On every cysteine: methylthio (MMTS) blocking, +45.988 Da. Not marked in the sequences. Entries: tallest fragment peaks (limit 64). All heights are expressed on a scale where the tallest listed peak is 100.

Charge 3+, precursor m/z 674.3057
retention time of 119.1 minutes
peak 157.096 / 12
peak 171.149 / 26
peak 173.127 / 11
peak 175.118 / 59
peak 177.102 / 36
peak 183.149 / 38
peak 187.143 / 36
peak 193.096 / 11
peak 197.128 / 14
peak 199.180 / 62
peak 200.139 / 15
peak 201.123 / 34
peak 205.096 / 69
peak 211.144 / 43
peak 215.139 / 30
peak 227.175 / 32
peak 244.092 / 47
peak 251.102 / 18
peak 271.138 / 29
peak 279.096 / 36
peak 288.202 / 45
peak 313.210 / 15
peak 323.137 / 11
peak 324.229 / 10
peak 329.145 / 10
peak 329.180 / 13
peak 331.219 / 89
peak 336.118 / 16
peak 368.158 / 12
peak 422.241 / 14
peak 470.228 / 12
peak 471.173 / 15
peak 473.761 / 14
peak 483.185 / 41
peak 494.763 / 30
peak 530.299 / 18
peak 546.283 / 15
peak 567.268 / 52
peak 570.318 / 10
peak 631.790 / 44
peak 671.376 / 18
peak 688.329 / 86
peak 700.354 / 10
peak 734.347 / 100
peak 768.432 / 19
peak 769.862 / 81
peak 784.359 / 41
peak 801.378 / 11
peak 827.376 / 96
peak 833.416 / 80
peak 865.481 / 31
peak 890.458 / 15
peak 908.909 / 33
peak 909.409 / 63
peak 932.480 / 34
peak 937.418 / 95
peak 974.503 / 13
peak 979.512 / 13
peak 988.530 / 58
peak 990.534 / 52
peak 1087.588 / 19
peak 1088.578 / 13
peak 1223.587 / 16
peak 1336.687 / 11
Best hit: FGYDYIEANFPEEDRR
Est. probability: 0.99
Elemental formula: C91H125N23O30
Precursor mass error: -0.5 ppm
Cleavages seen: 10 of 15
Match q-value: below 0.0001
From protein: Ribosomal RNA-processing protein 12 (RRP12, Q12754)
Residues: 999-1014
Protein's organism: Saccharomyces cerevisiae
Precursor neutral mass: 2019.895 Da
Assignments: 175.12 (y(1)); 331.22 (y(2)); 801.38 (y(6)); 567.27 (y(9)(2+)); 631.79 (y(10)(2+)); 688.33 (y(11)(2+)); 769.86 (y(12)(2+)); 827.38 (y(13)(2+)); 908.91 (y(14)(2+)); 937.42 (y(15)(2+)); 205.10 (b(2)); 368.16 (b(3)); 483.19 (b(4)); 313.21 (y(2)-H2O); 784.36 (y(6)-NH3); 177.10 (a(2)); 336.12 (internal GYD); 471.17 (internal PEED); 909.41 (y(14)(2+)+i)

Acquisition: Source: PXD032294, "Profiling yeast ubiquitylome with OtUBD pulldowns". Organism: Saccharomyces cerevisiae. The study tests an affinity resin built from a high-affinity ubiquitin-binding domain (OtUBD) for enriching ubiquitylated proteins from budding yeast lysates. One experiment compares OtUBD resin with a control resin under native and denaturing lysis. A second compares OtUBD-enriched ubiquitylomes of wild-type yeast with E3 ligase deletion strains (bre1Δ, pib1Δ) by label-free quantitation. Recorded for this sample: material: whole cell lysate, affinity pulldown eluate; medium: YPD; time: mid-exponential phase. Proteins were cut into peptides with trypsin. MS/MS acquired on Q Exactive.